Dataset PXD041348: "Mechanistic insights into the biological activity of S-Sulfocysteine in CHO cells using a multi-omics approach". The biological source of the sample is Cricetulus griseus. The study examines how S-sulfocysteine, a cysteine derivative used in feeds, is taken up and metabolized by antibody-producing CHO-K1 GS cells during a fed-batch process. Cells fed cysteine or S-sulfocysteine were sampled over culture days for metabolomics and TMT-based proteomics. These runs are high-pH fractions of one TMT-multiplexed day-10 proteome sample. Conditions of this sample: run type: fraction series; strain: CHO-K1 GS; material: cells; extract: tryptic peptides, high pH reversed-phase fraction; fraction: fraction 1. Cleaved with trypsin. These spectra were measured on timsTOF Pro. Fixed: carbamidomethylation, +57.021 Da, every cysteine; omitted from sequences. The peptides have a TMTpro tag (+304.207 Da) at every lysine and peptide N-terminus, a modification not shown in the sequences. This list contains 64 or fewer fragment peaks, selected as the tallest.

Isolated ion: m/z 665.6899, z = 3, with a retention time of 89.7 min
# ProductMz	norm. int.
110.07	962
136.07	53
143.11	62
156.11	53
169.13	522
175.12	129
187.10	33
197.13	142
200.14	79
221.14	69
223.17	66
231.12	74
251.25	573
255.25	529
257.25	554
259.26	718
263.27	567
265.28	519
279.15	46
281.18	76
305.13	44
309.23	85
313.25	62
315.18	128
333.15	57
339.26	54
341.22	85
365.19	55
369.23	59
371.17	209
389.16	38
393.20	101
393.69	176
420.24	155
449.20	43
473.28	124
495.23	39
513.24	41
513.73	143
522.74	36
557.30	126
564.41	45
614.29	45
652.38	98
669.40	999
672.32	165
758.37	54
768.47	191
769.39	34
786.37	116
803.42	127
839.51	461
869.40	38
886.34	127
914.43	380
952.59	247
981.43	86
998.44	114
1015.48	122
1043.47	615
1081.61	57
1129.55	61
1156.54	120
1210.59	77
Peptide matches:
- DHDNQEIAVPVANLR	0.99
Modified residues: only the fixed ones | Chemical formula: C79[13C]7H140N24[15N]2O28 | Precursor mass error: -1.4 ppm | Share of listed intensity explained: 46% | Backbone bonds with an ion: 11 of 14 | Observed mass: 1994.048 Da
Ions assigned: [(669.40, "y6+"), (110.07, "immonium H"), (1043.47, "b6+"), (839.51, "y8+"), (914.43, "b5+"), (952.59, "y9+"), (768.47, "y7+"), (393.69, "b4++"), (672.32, "b3+"), (420.24, "b1+"), (513.73, "b6-NH3++"), (175.12, "y1+"), (557.30, "b2+"), (473.28, "y4+"), (1015.48, "a6+"), (1156.54, "b7+"), (786.37, "b4+"), (652.38, "y6-NH3+"), (1210.59, "b8-NH3+"), (279.15, "b2++"), (614.29, "b8++"), (449.20, "b5-NH3++"), (513.24, "b6-H2O++")]